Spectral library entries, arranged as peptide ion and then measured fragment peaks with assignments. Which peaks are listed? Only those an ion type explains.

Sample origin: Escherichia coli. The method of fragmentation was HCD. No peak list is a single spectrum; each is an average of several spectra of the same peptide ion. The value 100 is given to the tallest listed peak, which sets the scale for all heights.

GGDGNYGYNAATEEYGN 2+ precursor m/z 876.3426
133.061 67 y1
136.076 100 imm Y
172.072 8 y2-H2O
190.082 59 y2
226.120 8 int(AAT-H2O)
230.078 4 b3
244.131 4 int(AAT)
257.125 4 int(NAA)
336.119 4 y3-NH3
342.133 4 int(TEE-H2O)
353.146 40 y3
358.171 3 int(NAAT)
360.140 23 int(TEE)
384.117 13 b5-NH3
401.144 4 b5
422.156 3 int(EEY)
431.179 4 int(ATEE)
482.194 4 y4
547.180 13 b6-NH3
564.208 12 b6
604.203 9 b7-NH3
694.268 3 y6-H2O
766.288 4 b8-H2O
767.271 8 b8-NH3
783.325 3 y7
784.300 3 b8
881.310 3 b9-NH3
952.360 8 b10-NH3
969.368 3 b10
1023.385 4 b11-NH3
1024.397 5 b11-NH3 isotope
1040.407 4 b11
Certainty: 99%

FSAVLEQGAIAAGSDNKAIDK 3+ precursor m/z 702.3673
101.071 18 imm Q
102.055 5 imm E
120.081 100 imm F
129.102 37 y1-H2O
130.086 10 y1-NH3
143.118 20 int(AV-CO)
147.113 19 y1
171.113 16 int(AV)
185.165 8 int(VL-CO)
201.124 9 int(ID-CO)
207.113 39 a2
213.161 7 int(VL)
217.098 50 b2-H2O
229.119 11 int(ID)
235.108 28 b2
240.100 6 int(EQ-H2O)
242.150 8 int(GAI)
258.112 7 int(EQ)
258.146 14 int(SAV)
262.140 19 y2
288.134 79 b3-H2O
306.145 36 b3
375.224 7 y3
377.220 27 a4
386.170 15 int(EQGA)
405.214 17 b4
446.260 7 y4
545.282 7 y11(2+)
665.851 18 y14(2+)
688.395 9 y6
720.873 6 y15-H2O(2+)
721.370 16 y15-NH3(2+)
729.878 23 y15(2+)
794.402 33 y16(2+)
850.944 52 y17(2+)
900.477 18 y18(2+)
903.457 6 b9
935.998 16 y19(2+)
936.499 22 y19(2+) isotope
947.479 40 y9
979.513 10 y20(2+)
1018.518 35 y10
1019.505 42 y10 isotope
1089.554 51 y11
1202.636 18 y12
1330.697 12 y14
Certainty: 99%

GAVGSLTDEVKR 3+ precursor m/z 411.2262
101.072 33 a2
112.088 3 imm R-NH3
129.066 22 b2
158.093 6 y1-NH3
175.119 53 y1
200.140 4 a3
210.124 4 b3-H2O
226.119 6 int(VGS-H2O)
228.135 8 b3
240.135 21 int(GSL-H2O)
244.130 7 int(VGS)
257.161 6 y4-H2O(2+)
258.145 5 int(GSL)
303.214 9 y2
323.680 4 y5(2+)
346.123 3 int(TDE)
359.193 5 int(GSLT)
365.198 4 y6-H2O(2+)
374.204 26 y6(2+)
402.283 12 y3
421.741 5 y7-H2O(2+)
430.746 19 y7(2+)
465.257 9 y8-H2O(2+)
474.262 13 y8(2+)
493.768 18 y9-H2O(2+)
502.773 37 y9(2+)
513.315 4 y4-H2O
531.326 27 y4
552.307 4 y10(2+)
646.353 48 y5
729.391 6 y6-H2O
747.400 100 y6
860.484 16 y7
947.517 6 y8
1004.539 10 y9
Certainty: 99%

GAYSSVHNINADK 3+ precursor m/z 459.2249
129.066 28 b2
129.102 75 y1-H2O
130.087 45 y1-NH3
136.076 100 imm Y
147.113 61 y1
262.140 25 y2
406.206 18 y7(2+)
447.221 9 y4
542.774 11 y10(2+)
674.347 17 y6
811.410 15 y7
Certainty: 98%

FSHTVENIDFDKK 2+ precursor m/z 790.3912
110.072 100 imm H
120.081 24 imm F
129.102 99 y1-H2O
130.087 16 y1-NH3
147.113 28 y1
207.113 5 a2
225.098 22 int(SH)
235.107 5 b2
239.114 26 int(HT)
244.129 14 int(DK)
257.196 11 y2-H2O
275.207 65 y2
326.146 5 int(SHT)
354.156 30 b3-H2O
372.166 42 b3
390.234 15 y3
455.202 19 b4-H2O
473.214 23 b4
537.303 33 y4
572.282 11 b5
652.328 16 y5
701.321 6 b6
815.370 5 b7
879.455 12 y7
928.451 6 b8
1008.497 21 y8
1043.474 9 b9
1107.568 29 y9
1208.615 50 y10
1305.575 9 b11
Certainty: 99%